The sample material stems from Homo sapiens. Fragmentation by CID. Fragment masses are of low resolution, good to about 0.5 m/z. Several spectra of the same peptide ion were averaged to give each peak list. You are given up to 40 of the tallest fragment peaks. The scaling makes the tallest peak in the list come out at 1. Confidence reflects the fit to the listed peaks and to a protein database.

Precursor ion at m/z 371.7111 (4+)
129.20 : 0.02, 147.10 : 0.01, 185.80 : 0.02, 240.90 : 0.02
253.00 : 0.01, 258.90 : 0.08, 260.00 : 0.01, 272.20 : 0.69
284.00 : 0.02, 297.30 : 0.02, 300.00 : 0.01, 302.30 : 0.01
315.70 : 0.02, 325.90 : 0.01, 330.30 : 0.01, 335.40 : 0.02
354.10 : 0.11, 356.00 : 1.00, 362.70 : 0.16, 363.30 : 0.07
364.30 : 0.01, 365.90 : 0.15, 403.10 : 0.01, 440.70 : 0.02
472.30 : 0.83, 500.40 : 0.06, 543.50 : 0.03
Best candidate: ANSAGATRAVEVLPK
Confidence: 60%
Competing matches: none in contention
Marked peaks:
472.30: b6
129.20: y1-H2O
356.00: y10-H2O+++ or b8-H2O++